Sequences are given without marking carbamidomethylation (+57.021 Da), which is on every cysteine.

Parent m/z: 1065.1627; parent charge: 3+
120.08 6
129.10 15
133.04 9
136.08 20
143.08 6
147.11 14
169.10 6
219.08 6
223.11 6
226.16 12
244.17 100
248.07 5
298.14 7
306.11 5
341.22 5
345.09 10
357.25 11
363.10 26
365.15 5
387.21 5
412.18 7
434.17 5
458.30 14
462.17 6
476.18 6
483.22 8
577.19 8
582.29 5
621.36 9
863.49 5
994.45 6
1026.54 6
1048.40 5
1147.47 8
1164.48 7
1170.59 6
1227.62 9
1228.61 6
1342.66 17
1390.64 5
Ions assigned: y1 = 147.11 | y2 = 244.17 | y3 = 357.25 | y4 = 458.30 | y5 = 621.36 | y7 = 863.49 | y8 = 1026.54 | y10 = 1170.59 | y11 = 1227.62 | y12 = 1342.66 | b2 = 219.08 | b3 = 306.11 | b11 = 1164.48 | b13 = 1390.64 | y1-H2O = 129.10 | y2-H2O = 226.16 | b10-NH3 = 1048.40 | b11-NH3 = 1147.47 | int. PA = 169.10 | int. CS = 248.07 | int. PAE = 298.14 | int. CSD-H2O = 345.09 | int. CSD = 363.10 | int. SYN = 365.15 | int. LIC = 387.21 | int. NPAE = 412.18 | int. CSDV = 462.17 | int. ICSD = 476.18 | int. PAENA = 483.22 | Imm-C(cam) = 133.04 | Imm-Y = 136.08
Best hit: SMSYNPAENAVLICSDVDGGSYELYTIPK
Match confidence: firm
Modifications: only the fixed ones; Molecular formula: C139H213N33O49S2; Precursor error: +1.0 ppm; Share of listed intensity explained: 87%; Backbone bonds with an ion: 14 of 28; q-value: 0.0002; Observed mass: 3192.466 Da; Order taken from the database: S1-M2, Y4-V11, C14-V17, G20-S21, E23-L24

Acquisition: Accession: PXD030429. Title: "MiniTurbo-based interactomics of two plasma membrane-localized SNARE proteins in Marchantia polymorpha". Sample source (organism): Marchantia polymorpha. Protease used: trypsin. Fragment spectra were generated by HCD and measured on Q Exactive.